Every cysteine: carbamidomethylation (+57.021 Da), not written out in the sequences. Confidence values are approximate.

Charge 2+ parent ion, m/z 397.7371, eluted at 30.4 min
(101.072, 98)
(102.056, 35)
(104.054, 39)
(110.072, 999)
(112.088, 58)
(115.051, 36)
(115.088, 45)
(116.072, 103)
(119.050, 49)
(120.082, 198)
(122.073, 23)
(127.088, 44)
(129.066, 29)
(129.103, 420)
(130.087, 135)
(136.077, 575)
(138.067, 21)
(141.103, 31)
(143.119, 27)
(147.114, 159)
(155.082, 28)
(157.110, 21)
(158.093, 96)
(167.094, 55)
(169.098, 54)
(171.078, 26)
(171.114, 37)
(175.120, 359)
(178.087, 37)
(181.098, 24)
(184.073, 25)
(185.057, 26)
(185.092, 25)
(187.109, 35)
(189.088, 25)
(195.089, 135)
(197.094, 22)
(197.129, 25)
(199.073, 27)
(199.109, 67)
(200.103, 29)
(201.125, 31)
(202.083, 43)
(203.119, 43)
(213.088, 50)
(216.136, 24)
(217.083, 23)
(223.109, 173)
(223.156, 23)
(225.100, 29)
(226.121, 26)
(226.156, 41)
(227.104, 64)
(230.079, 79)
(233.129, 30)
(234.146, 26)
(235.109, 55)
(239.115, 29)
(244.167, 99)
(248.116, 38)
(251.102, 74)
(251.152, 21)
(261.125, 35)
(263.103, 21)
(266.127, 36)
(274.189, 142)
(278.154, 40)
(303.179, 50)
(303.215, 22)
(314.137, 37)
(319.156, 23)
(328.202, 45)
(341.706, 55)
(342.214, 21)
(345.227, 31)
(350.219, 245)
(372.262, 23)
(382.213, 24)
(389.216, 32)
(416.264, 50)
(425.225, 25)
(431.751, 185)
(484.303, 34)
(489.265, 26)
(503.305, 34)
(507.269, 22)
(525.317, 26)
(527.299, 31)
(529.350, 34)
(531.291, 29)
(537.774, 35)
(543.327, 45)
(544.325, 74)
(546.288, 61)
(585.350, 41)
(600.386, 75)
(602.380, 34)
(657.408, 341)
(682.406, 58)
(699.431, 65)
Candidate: HGAALGLR, confident
Error: +4.7 ppm | Explained intensity: 32% | Cleavages seen: 6 of 7 | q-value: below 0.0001 | Protein: TATA-binding protein-associated factor mot1 (CAALFM_C204500WA, A0A1D8PH70) | Residues: 349-356 | Protein's organism: Candida albicans | Precursor neutral mass: 793.460 Da
Fragment assignments:
110.072	Imm-H
112.088	Imm-R-NH3
157.110	y1-H2O
158.093	y1-NH3
167.094	a2
175.120	y1
195.089	b2
200.103	internal-GAA
248.116	b3-H2O
266.127	b3
319.156	b4-H2O
328.202	y3-NH3
345.227	y3
489.265	b6-H2O
507.269	b6
529.350	y5
600.386	y6
657.408	y7

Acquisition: The sample was sourced from Candida albicans. Conditions of this sample: material: isolated mitochondria; extract: FASP trypsin digest. Protease: trypsin. Fragmentation: HCD; instrument: LTQ Orbitrap Elite.